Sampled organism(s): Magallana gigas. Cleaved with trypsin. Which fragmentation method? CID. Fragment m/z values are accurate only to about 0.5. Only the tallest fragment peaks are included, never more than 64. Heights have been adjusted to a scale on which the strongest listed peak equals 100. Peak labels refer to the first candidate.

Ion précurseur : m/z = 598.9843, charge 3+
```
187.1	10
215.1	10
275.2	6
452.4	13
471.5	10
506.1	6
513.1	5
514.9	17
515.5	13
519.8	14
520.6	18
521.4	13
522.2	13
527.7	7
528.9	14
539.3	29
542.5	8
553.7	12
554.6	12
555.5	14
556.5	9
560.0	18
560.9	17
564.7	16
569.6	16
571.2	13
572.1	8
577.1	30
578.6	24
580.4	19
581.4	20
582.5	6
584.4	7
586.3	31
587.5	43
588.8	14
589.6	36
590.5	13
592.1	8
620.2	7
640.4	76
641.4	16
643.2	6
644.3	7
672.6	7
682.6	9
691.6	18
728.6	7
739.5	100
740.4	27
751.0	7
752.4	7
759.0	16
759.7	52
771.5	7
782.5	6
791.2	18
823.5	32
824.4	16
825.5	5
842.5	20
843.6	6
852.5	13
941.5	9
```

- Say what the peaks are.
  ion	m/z
y3 +YNR	452.4
y4 +S	539.3
y5 +T	640.4
y6 +V	739.5
y7 +I	852.5
y12++	691.6
y14++ +AK	791.2
b2 +DV	215.1
b5 +AKG	471.5
b7 +EK	728.6
b8 +N	842.5
b10++ +TI	528.9
b11++ +V	578.6
b13++ +TS	672.6
y10-H2O++	589.6
b11-H2O++	569.6
a2	187.1
y5 isotope	641.4
y6 isotope	740.4
b8 isotope	843.6

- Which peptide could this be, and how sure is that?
    DVAKGEKNTIVTSYNR	99%

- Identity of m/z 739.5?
  The identity of the m/z 739.5 peak is y6: the last 6 residues (VTSYNR), charge 1+.

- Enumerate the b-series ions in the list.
  b2, b5, b7, b8, b10, b11 and b13.

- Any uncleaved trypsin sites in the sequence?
  It contains 2, located after K4 and K7.